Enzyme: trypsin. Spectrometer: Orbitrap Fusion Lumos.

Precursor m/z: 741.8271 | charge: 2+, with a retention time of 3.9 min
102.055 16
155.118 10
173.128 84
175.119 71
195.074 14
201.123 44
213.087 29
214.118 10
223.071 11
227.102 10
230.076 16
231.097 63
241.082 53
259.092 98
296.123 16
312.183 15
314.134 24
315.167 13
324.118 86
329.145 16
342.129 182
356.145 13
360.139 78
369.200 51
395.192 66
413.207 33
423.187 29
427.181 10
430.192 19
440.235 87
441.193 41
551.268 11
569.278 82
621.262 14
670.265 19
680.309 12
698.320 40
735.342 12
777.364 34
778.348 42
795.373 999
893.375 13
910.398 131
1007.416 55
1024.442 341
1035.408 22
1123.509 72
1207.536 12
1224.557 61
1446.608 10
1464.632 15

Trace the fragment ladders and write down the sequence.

The uncharged mass of the precursor at m/z 741.8271 (2+) is 1481.640 Da.

Starting from water plus a proton (19.018), the y series reads from the C-terminus:
y1 175.119: +156.101 = R
y3 369.200: +194.081 = possibly G + H
y4 440.235: +71.035 = A
y5 569.278: +129.043 = E
y6 698.320: +129.042 = E
y7 795.373: +97.053 = P
y8 910.398: +115.025 = D
y9 1024.442: +114.044 = N
y10 1123.509: +99.067 = V
y11 1224.557: +101.048 = T
The whole peptide (MH+) lies 258.09 above the last y ion, matching tentatively E + E

Reading from the N-terminal end, the b series starts at a proton (1.007):
b2 259.092: +258.085 = tentatively E + E
b3 360.139: +101.047 = T

So far the sequence reads (258.085 Da)TVNDPEEA(194.081 Da)R, with masses in place of the unread parts.

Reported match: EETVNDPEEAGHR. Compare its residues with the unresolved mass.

EE accounts for the 258.085 gap (calc. 258.085).
GH accounts for the 194.081 gap (calc. 194.080).
Total: 1481.638 Da calculated, 1481.640 Da from the precursor.

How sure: confident
Assignments:
y(7) 795.373
y(9) 1024.442
b(3)-H2O 342.129
y(8) 910.398
b(2) 259.092
y(4) 440.235
int TV-CO 173.128
y(5) 569.278
b(3) 360.139
y(10) 1123.509
y(1) 175.119
a(2) 231.097
y(11) 1224.557
y(9)-NH3 1007.416
b(2)-H2O 241.082
y(3) 369.200
int TV 201.123
y(7)-NH3 778.348
b(4)-H2O 441.193
y(6) 698.320
y(7)-H2O 777.364
int DP 213.087
b(6)-H2O 670.265
int TVND 430.192
a(1) 102.055
int VND 329.145
int ND 230.076
int PEEAGH 621.262
y(8)-NH3 893.375
int PEE 356.145
int TVN 315.167
y(6)-H2O 680.309
y(11)-NH3 1207.536
y(5)-H2O 551.268
int PE 227.102
int PEEA 427.181
int VN 214.118